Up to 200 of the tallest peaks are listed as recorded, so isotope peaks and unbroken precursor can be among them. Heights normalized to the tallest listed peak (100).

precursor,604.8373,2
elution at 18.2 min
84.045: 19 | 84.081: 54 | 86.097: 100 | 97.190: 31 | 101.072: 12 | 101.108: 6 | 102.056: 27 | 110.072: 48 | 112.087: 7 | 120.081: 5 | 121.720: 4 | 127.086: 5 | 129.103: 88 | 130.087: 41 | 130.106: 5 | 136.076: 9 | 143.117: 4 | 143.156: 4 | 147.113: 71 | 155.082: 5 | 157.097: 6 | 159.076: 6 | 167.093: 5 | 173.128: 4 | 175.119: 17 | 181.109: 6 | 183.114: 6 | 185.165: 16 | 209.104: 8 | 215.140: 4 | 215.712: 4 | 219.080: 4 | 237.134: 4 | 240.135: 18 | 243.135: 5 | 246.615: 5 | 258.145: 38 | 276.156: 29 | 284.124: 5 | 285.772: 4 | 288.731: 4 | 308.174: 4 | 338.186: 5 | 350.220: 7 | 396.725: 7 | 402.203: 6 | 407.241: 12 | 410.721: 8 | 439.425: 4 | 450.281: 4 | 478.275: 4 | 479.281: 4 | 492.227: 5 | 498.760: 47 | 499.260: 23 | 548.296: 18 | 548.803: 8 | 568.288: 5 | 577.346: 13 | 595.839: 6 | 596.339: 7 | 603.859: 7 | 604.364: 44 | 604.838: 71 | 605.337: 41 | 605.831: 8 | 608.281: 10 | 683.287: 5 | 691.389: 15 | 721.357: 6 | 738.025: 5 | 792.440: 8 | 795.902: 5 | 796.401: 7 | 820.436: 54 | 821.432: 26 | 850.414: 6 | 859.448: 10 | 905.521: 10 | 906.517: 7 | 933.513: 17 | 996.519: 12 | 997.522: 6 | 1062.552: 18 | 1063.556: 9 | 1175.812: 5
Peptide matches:
  LVH(+57.02)AVNEIEK - low
Assignments: 147.113 y(1), 276.156 y(2), 996.519 y(8), 498.760 y(8)^2, 548.296 y(9)^2, 407.241 b(3), 478.275 b(4), 577.346 b(5), 691.389 b(6), 820.436 b(7), 410.721 b(7)^2, 933.513 b(8), 1062.552 b(9), 129.103 y(1)-18, 130.087 y(1)-17, 258.145 y(2)-18, 402.203 b(7)-17^2, 185.165 a(2), 450.281 a(4), 792.440 a(7), 905.521 a(8), 604.838 parent^2, 215.140 internal EI-28, 243.135 internal EI, 84.045 imm. E-18, 84.081 imm. K-17, 86.097 imm. L/I, 101.108 imm. K, 102.056 imm. E, 110.072 imm. H, 130.106 y(1)-18 isotope, 499.260 y(8)^2 isotope, 605.337 parent^2 isotope, 821.432 b(7) isotope, 906.517 a(8) isotope, 997.522 y(8) isotope, 1063.556 b(9) isotope

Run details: Proteins were digested with trypsin. Instrument used: Q Exactive HF.